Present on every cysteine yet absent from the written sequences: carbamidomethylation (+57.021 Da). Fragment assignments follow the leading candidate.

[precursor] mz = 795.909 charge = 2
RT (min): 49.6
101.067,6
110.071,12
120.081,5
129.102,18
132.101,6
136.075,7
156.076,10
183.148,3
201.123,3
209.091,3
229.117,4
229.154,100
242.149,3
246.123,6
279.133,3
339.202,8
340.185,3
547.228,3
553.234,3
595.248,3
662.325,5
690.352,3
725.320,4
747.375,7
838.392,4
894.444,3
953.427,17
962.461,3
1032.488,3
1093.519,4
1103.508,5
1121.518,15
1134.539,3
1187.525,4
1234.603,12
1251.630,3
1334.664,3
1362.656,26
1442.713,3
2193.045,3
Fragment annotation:
| m/z | ion |
|---|---|
| 132.101 | y1 +L |
| 229.154 | y2 +P |
| 229.117 | b2 +ID |
| 953.427 | b9 |
| 1121.518 | b11 +PA |
| 1234.603 | b12 +L |
| 1362.656 | b13 +Q |
| 339.202 | y3-H2O |
| 340.185 | y3-NH3 |
| 1103.508 | b11-H2O |
| 201.123 | a2 |
| 1093.519 | a11 |
| 1334.664 | a13 |
| 242.149 | int(LQ) |
| 110.071 | H immonium |
First choice: IDTATAQHDPALQPL
How sure: 0.99
Modifications: none
Theoretical neutral mass: 1589.8049 Da
Share of listed intensity explained: 65%
Bonds covered: 6 of 14
Observed mass: 1589.803 Da
Stretches of unproven order: I1-D2, T3-D9, P10-A11

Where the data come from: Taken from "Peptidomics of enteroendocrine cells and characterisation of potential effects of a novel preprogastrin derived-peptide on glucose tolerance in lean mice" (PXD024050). Sample: Mus musculus. Peptidomics of mouse enteroendocrine cells (FACS-purified NeuroD1/YFP-positive cells), gastrointestinal tissue and primary intestinal culture supernatants to identify novel gut-derived peptides. Designs include regional comparison along the gut, basal versus forskolin/IBMX/glucose-stimulated secretion, and lean versus high fat diet-fed mice. Selected candidate peptides were then tested in vivo for effects on glucose tolerance. The peptides were not produced by a protease digestion step. Mass spectrometer used: Q Exactive.